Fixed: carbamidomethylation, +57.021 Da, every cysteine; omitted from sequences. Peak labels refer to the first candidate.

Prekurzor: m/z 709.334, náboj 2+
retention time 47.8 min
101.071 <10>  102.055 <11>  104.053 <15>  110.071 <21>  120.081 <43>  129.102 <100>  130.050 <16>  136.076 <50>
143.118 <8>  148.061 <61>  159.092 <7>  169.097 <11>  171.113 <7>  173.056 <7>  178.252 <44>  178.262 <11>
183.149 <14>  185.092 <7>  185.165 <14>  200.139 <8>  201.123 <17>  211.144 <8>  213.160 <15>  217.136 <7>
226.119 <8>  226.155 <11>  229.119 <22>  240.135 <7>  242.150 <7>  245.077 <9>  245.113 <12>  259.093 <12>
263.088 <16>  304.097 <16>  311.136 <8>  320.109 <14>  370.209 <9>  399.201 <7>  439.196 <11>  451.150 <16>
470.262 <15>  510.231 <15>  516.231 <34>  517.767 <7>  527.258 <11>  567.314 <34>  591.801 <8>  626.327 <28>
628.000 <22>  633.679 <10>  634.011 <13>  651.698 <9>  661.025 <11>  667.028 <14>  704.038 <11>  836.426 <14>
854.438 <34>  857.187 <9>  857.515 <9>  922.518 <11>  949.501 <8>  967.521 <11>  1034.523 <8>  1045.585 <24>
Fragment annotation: 148.061 y(1) +E | 263.088 y(2) +D | 320.109 y(3) +G | 451.150 y(4) +M | 399.201 b(4) | 527.258 b(6) +GA | 626.327 b(7) +V | 854.438 b(9) +LD | 967.521 b(10) +L | 130.050 y(1)-H2O | 245.077 y(2)-H2O | 311.136 b(3)-NH3 | 439.196 b(5)-NH3 | 510.231 b(6)-NH3 | 836.426 b(9)-H2O | 101.071 a(1) | 304.097 internal MGD | 102.055 imm. E | 104.053 imm. M
Possible peptides:
1) QQAAGAVLDLMGDE (high)
Modified residues: none
Formula: C58H96N16O23S
Theoretical neutral mass: 1416.6555 Da
Share of listed intensity explained: 30%
Bonds covered: 8 of 13
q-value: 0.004
Protein: ATP-dependent RNA helicase DDX54 (DDX54, Q8TDD1)

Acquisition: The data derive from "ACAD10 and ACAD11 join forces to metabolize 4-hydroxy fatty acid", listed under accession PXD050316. Origin (species): Homo sapiens. The sample: material: cell lysate affinity pull-down; extract: anti-HA pull-down. The sample was digested using Glu-C. Spectra from Orbitrap Fusion Lumos, fragmentation method HCD.